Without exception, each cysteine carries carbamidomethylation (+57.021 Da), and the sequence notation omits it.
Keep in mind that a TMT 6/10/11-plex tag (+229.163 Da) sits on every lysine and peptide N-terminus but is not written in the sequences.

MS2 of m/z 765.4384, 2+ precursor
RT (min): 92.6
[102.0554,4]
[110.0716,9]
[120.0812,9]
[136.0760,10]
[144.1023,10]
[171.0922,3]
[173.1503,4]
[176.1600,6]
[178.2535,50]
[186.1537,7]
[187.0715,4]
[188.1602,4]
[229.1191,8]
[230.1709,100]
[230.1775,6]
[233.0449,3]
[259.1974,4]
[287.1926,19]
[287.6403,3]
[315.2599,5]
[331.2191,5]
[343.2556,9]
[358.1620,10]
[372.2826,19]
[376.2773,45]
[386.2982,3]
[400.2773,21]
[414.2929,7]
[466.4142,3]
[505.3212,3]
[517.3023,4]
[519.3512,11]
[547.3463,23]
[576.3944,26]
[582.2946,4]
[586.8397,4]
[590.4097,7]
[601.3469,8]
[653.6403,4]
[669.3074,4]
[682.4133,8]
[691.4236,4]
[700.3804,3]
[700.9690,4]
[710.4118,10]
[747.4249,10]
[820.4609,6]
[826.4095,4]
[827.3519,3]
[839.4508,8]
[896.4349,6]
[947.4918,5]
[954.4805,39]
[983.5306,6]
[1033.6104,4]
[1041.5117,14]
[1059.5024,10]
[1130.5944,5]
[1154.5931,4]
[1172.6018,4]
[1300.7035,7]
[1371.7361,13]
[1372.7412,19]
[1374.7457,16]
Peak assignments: 376.2773 (y1) | 576.3944 (y3) | 691.4236 (y4) | 820.4609 (y5) | 983.5306 (y6) | 1130.5944 (y7) | 287.1926 (b1) | 400.2773 (b2) | 547.3463 (b3) | 710.4118 (b4) | 839.4508 (b5) | 954.4805 (b6) | 1041.5117 (b7) | 1154.5931 (b8) | 259.1974 (a1) | 372.2826 (a2) | 519.3512 (a3) | 682.4133 (a4) | 102.0554 (E immonium) | 120.0812 (F immonium) | 136.0760 (Y immonium) | 230.1709 (intact tag)
Match: GLFYEDSIK, near certain
PTMs: only the fixed ones; Molecular formula: C66[13C]8H114N12[15N]2O20; Precursor mass error: +5.2 ppm; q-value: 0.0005; Protein: Aminotransferase class I and II (Dhaf_2948, B8FYP8); Position in protein: 239-247; Species: Desulfitobacterium hafniense; Measured neutral mass: 1528.862 Da; Order taken from the database: none

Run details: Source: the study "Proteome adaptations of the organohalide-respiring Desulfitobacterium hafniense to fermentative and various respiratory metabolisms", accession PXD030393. Taxon: Desulfitobacterium hafniense DCB-2. Protein digestion was performed with trypsin. Setup: Orbitrap Fusion Lumos, HCD.